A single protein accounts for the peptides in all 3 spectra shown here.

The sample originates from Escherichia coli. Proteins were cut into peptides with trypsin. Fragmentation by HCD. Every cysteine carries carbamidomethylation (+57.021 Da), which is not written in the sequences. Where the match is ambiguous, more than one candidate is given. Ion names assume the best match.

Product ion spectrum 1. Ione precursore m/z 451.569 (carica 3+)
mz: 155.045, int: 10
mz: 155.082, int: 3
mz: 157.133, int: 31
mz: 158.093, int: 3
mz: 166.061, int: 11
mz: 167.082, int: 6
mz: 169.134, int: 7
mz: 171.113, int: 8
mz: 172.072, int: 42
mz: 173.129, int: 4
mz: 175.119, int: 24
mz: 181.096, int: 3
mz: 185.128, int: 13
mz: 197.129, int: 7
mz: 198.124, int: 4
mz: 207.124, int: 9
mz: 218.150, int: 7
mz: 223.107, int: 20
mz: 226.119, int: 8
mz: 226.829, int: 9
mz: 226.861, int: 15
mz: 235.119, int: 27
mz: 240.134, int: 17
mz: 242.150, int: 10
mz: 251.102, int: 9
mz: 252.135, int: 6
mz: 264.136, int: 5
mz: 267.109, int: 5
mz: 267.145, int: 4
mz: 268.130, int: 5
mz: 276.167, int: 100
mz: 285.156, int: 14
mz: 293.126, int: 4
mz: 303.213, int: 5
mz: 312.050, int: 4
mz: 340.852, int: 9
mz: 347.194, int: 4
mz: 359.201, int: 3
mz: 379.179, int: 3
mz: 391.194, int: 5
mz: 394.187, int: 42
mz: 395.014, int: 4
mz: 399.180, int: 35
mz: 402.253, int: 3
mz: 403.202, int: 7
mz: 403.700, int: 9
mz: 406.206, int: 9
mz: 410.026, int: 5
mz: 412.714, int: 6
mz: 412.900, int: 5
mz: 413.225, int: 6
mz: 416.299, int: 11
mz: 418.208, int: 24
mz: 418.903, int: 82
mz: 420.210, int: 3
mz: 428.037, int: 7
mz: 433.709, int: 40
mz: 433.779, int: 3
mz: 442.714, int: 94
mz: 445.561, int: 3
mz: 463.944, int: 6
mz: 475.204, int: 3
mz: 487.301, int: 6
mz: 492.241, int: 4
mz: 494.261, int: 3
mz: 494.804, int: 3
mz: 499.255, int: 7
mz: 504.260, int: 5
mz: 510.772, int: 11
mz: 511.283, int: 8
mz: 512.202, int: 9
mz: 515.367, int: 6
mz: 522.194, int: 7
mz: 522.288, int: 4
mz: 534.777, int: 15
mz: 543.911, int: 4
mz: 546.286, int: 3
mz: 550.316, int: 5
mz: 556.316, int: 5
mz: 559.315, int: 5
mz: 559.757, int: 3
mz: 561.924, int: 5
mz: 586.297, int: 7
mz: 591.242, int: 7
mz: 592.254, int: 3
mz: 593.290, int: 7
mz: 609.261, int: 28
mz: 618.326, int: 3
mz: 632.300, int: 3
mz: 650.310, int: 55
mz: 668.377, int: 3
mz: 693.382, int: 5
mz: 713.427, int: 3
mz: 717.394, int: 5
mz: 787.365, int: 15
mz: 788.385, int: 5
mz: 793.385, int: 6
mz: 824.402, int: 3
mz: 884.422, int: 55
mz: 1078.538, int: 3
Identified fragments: 175.119 is y1 +R; 276.167 is y2 +T; 391.194 is y3 +D; 492.241 is y4 +T; 593.290 is y5 +T; 650.310 is y6 +G; 787.365 is y7 +H; 394.187 is y7++; 884.422 is y8 +P; 442.714 is y8++; 499.255 is y9++ +I; 534.777 is y10++ +A; 172.072 is b2 +NG; 285.156 is b3 +I; 158.093 is y1-NH3; 632.300 is y6-H2O; 433.709 is y8-H2O++; 155.045 is b2-NH3; 267.145 is b3-H2O; 268.130 is b3-NH3; 445.561 is parent-H2O+++; 157.133 is int IA-CO; 171.113 is int GI; 185.128 is int IA; 207.124 is int PH-CO; 235.119 is int PH; 242.150 is int GIA; 609.261 is int PHGTTD
Matches:
#1 NGIAIPHGTTDTR - 0.99

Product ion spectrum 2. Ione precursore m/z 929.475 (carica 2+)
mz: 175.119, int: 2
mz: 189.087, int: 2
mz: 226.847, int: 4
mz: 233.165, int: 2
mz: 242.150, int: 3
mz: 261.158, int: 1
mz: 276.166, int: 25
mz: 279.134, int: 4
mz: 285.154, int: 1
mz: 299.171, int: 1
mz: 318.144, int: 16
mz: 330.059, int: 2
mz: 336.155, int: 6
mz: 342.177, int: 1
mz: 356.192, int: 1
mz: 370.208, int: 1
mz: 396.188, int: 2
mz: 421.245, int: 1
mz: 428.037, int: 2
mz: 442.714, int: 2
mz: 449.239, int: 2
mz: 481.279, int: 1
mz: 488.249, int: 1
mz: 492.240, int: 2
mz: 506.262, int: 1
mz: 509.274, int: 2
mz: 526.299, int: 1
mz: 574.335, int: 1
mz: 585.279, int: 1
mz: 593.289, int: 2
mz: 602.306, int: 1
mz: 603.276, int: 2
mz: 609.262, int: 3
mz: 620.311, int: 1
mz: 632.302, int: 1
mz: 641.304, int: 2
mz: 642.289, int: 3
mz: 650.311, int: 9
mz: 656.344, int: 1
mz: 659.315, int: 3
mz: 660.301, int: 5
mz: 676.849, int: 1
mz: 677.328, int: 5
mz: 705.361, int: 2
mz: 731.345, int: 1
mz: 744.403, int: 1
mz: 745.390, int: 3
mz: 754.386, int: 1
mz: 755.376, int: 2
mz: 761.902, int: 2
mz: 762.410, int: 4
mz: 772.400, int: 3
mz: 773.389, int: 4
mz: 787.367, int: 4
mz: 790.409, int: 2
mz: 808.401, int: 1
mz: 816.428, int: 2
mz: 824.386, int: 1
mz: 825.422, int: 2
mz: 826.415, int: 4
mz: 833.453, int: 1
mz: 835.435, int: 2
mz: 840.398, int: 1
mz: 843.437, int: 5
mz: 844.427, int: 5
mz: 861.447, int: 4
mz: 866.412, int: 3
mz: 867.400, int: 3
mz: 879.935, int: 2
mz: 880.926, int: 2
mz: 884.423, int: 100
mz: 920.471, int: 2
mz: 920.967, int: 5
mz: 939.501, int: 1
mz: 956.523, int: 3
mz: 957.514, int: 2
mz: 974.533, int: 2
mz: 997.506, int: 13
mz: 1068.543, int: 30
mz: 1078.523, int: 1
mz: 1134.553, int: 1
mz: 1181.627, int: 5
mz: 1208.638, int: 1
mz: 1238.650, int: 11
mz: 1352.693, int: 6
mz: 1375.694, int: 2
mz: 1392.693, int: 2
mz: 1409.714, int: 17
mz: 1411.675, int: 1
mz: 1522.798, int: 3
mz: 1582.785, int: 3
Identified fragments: 175.119 is y1 +R; 276.166 is y2 +T; 492.240 is y4 +TD; 593.289 is y5 +T; 650.311 is y6 +G; 787.367 is y7 +H; 884.423 is y8 +P; 997.506 is y9 +I; 1068.543 is y10 +A; 1181.627 is y11 +I; 1238.650 is y12 +G; 1352.693 is y13 +N; 676.849 is y13++; 1409.714 is y14 +G; 705.361 is y14++; 1522.798 is y15 +L; 761.902 is y15++; 835.435 is y16++ +F; 189.087 is b2 +ST; 336.155 is b3 +F; 449.239 is b4 +L; 506.262 is b5 +G; 677.328 is b7 +NG; 790.409 is b8 +I; 861.447 is b9 +A; 974.533 is b10 +I; 1208.638 is b12 +PH; 1582.785 is b16; 632.302 is y6-H2O; 866.412 is y8-H2O; 867.400 is y8-NH3; 1392.693 is y14-NH3; 318.144 is b3-H2O; 488.249 is b5-H2O; 603.276 is b6-NH3; 659.315 is b7-H2O; 660.301 is b7-NH3; 772.400 is b8-H2O; 773.389 is b8-NH3; 843.437 is b9-H2O; 844.427 is b9-NH3; 956.523 is b10-H2O; 421.245 is a4; 762.410 is a8; 833.453 is a9; 920.471 is parent-H2O++; 920.967 is parent-NH3++; 233.165 is int FL-CO; 242.150 is int GIA; 261.158 is int FL; 285.154 is int LGN; 342.177 is int LGNG; 356.192 is int NGIA; 609.262 is int PHGTTD
Matches:
#1 STFLGNGIAIPHGTTDTR - 0.99

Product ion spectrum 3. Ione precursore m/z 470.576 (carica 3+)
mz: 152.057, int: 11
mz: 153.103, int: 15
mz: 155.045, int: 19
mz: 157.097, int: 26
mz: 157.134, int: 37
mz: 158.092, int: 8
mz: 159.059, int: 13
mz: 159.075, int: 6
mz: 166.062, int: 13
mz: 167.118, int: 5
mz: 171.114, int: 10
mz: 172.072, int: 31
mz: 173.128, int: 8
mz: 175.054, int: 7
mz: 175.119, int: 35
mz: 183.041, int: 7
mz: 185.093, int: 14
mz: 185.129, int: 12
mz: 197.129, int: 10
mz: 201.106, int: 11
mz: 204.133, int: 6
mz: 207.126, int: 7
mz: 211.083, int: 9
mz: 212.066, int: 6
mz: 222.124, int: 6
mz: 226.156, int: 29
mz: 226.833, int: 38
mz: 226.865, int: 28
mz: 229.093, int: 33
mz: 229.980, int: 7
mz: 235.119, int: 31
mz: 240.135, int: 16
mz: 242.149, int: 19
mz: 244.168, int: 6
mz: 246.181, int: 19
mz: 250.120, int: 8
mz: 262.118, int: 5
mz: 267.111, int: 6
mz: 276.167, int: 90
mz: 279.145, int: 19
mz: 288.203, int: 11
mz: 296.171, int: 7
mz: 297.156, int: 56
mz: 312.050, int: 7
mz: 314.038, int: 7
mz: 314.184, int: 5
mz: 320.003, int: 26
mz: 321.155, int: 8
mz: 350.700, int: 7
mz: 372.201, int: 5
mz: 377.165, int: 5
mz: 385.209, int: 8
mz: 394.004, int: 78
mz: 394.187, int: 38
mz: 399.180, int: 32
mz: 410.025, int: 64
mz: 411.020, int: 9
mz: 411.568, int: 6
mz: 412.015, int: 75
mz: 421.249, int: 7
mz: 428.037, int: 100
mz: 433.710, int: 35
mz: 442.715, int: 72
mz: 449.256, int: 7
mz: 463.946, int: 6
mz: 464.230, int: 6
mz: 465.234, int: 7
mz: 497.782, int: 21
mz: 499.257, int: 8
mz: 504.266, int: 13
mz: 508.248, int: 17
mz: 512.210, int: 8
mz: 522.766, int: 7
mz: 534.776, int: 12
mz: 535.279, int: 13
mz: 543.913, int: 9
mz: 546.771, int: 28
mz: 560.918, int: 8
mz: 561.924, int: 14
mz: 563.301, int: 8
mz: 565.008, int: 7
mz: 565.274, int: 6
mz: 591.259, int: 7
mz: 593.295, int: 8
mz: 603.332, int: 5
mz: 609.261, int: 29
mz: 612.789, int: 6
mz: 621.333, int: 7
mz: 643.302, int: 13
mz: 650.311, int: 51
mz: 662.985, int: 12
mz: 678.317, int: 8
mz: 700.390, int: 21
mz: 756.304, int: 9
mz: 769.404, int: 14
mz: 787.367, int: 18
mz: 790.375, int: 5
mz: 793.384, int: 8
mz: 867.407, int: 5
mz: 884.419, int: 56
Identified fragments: 175.119 is y1 +R; 276.167 is y2 +T; 593.295 is y5 +TTD; 650.311 is y6 +G; 787.367 is y7 +H; 394.187 is y7++; 884.419 is y8 +P; 442.715 is y8++; 499.257 is y9++ +I; 534.776 is y10++ +A; 172.072 is b2 +GN; 229.093 is b3 +G; 158.092 is y1-NH3; 433.710 is y8-H2O++; 155.045 is b2-NH3; 211.083 is b3-H2O; 212.066 is b3-NH3; 242.149 is int GIA; 609.261 is int PHGTTD; 535.279 is y10++ M+1
Matches:
#1 GNGIAIPHGTTDTR - 0.99

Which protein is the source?
Multiphosphoryl transfer protein (fruB, P69812).

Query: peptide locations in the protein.
STFLGNGIAIPHGTTDTR (51-68), GNGIAIPHGTTDTR (55-68), NGIAIPHGTTDTR (56-68).

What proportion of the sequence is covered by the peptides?
5% coverage, from 18 of 376 residues.